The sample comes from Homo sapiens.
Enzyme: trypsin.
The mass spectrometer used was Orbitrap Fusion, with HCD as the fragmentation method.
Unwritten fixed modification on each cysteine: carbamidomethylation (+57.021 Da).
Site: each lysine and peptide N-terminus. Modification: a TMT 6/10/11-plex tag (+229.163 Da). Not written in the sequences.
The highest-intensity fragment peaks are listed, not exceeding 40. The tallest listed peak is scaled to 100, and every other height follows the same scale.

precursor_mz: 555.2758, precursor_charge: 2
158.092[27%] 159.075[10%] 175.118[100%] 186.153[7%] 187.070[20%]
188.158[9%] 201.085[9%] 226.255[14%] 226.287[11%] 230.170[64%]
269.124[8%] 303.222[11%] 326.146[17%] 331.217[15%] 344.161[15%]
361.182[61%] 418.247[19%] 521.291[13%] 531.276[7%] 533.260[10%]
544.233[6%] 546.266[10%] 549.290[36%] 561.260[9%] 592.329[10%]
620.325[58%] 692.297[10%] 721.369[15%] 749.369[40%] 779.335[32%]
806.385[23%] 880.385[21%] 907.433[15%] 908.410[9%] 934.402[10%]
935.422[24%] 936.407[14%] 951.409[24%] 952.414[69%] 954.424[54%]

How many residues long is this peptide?
Number of residues: 8.

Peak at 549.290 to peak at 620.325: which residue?
Gap: 71.035 | Match: alanine (A) | Residue mass: 71.037

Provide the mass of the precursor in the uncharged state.
The value is 1108.537 Da, the product of (m/z − 1.00728) and 2.

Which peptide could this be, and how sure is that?
1. TSMAEGER, probability 99%

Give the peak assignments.
158.092 [y1-NH3], 159.075 [internal EG-CO], 175.118 [y1], 187.070 [internal EG], 201.085 [internal AE], 230.170 [cleaved tag], 303.222 [a1], 331.217 [b1], 344.161 [y3-NH3], 361.182 [y3], 418.247 [b2], 521.291 [a3], 531.276 [b3-H2O], 544.233 [y5-NH3], 546.266 [p-H2O^2+], 549.290 [b3], 561.260 [y5], 592.329 [a4], 620.325 [b4], 692.297 [y6], 721.369 [a5], 749.369 [b5], 779.335 [y7], 806.385 [b6], 907.433 [a7], 935.422 [b7]

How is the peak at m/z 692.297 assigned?
m/z: 692.297 | Ion: y6 | Description: the last 6 residues (MAEGER), charge 1+

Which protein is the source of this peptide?
DNA-directed RNA polymerases I and III subunit RPAC2 (POLR1D, P0DPB6), residues 16 to 23.